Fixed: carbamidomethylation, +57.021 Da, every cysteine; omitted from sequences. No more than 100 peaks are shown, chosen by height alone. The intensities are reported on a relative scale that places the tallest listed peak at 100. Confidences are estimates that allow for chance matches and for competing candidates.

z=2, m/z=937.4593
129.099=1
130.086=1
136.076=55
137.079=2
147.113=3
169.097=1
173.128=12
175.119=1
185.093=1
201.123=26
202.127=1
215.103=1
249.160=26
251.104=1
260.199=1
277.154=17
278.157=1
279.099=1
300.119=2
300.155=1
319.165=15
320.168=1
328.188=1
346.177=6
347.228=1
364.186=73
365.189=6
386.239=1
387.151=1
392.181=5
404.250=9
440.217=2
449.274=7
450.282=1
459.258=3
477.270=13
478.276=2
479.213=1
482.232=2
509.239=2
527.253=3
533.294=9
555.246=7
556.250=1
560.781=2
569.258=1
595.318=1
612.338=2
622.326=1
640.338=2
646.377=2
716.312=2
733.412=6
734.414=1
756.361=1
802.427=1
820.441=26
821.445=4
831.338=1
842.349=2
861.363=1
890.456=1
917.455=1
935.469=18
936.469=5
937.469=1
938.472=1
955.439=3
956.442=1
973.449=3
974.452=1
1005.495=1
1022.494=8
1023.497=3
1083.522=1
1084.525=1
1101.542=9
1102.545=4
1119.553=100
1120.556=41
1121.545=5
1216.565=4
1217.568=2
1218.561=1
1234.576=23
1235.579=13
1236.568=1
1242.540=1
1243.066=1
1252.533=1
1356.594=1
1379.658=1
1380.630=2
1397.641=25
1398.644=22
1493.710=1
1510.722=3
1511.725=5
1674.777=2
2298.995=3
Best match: SLYIYDPSN(+0.98)SSIEGSIK
Probability correct: 0.99
Could also be: none
Mods: deamidation on N9; Elemental formula: C83H128N18O31; Theoretical neutral mass: 1872.8993 Da; Mass error: +2.5 ppm; Bond coverage: 15 of 16; Species: Sordaria macrospora; Measured neutral mass: 1872.904 Da; Order not shown by the fragments: S1-L2
Ions assigned: 1119.553 y11, 364.186 b3, 136.076 imm. Y, 1120.556 y11 13C, 249.160 internal-LY-CO, 820.441 y8, 201.123 b2, 1397.641 y13, 1234.576 y12, 1398.644 y13 13C, 935.469 y9, 277.154 internal-LY, 477.270 b4, 1235.579 y12 13C, 173.128 a2, 404.250 y4, 1101.542 y11-H2O, 533.294 y5, 1022.494 y10, 555.246 internal-YIYD, 449.274 a4, 365.189 b3 13C, 733.412 y7, 346.177 b3-H2O, 1511.725 y14 13C, 936.469 y9 13C, 392.181 internal-IYD, 821.445 y8 13C, 1102.545 y11-H2O 13C, 1216.565 y12-H2O, 1510.722 y14, 459.258 b4-H2O, 1023.497 y10 13C, 147.113 y1, 137.079 imm. Y 13C, 646.377 y6, 440.217 internal-YIY, 612.338 a5, 640.338 b5, 1217.568 y12-H2O 13C, 300.119 internal-DPS, 478.276 b4 13C, 622.326 b5-H2O, 387.151 internal-PSN(+0.98)S, 279.099 internal-YD, 734.414 y7 13C, 917.455 y9-H2O, 937.469 y9 13C2, 1218.561 y12-H2O 13C2, 185.093 internal-PS, 278.157 internal-LY 13C, 938.472 y9 13C3, 260.199 y2, 1493.710 y14-NH3, 347.228 y3, 802.427 y8-H2O, 450.282 a4 13C, 130.086 y1-NH3, 202.127 b2 13C, 386.239 y4-H2O, 251.104 internal-YD-CO, 300.155 internal-IEG, 556.250 internal-YIYD 13C

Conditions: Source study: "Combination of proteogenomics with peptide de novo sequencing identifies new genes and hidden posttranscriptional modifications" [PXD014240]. The sample was taken from Sordaria macrospora. Sample details: strain: R19027 (wild type); genotype: wild type; genome: PRJNA391581; material: mycelium; time: 7 days; medium: BMM liquid medium; method: trypsin digestion, pH 8. Protease: trypsin.